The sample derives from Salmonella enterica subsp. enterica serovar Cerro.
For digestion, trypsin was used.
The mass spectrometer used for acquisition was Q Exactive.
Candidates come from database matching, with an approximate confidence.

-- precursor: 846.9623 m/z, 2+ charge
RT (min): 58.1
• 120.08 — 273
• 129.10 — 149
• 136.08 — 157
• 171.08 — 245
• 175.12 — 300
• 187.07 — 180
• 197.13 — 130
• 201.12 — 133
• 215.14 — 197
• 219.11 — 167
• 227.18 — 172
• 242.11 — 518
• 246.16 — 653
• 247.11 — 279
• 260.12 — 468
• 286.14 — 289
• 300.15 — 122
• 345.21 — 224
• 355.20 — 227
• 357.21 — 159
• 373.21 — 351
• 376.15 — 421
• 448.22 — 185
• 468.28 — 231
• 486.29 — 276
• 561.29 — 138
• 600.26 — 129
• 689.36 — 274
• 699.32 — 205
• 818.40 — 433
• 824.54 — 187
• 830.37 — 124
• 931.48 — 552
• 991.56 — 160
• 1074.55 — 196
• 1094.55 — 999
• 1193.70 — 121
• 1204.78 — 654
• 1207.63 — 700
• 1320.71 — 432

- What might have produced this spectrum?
  TSAILLYLEQLSDAR
Reliability: near certain

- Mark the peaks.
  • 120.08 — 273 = unassigned
• 129.10 — 149 = unassigned
• 136.08 — 157 = imm(Y)
• 171.08 — 245 = b2-H2O
• 175.12 — 300 = y1
• 187.07 — 180 = internal DA
• 197.13 — 130 = unassigned
• 201.12 — 133 = internal LS
• 215.14 — 197 = unassigned
• 219.11 — 167 = unassigned
• 227.18 — 172 = internal IL
• 242.11 — 518 = b3-H2O
• 246.16 — 653 = y2
• 247.11 — 279 = unassigned
• 260.12 — 468 = b3
• 286.14 — 289 = unassigned
• 300.15 — 122 = unassigned
• 345.21 — 224 = a4
• 355.20 — 227 = b4-H2O
• 357.21 — 159 = unassigned
• 373.21 — 351 = b4
• 376.15 — 421 = unassigned
• 448.22 — 185 = y4
• 468.28 — 231 = b5-H2O
• 486.29 — 276 = b5
• 561.29 — 138 = unassigned
• 600.26 — 129 = unassigned
• 689.36 — 274 = y6
• 699.32 — 205 = unassigned
• 818.40 — 433 = y7
• 824.54 — 187 = unassigned
• 830.37 — 124 = unassigned
• 931.48 — 552 = y8
• 991.56 — 160 = unassigned
• 1074.55 — 196 = unassigned
• 1094.55 — 999 = y9
• 1193.70 — 121 = unassigned
• 1204.78 — 654 = unassigned
• 1207.63 — 700 = y10
• 1320.71 — 432 = y11

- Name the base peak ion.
  Ion y9 is the peak at m/z 1094.55: the last 9 residues (YLEQLSDAR), charge 1+.

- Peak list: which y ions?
  y1, y2, y4, y6, y7, y8, y9, y10 and y11.

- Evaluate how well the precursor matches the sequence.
  Calculation gives m/z 846.9620, hence an error of +0.4 ppm.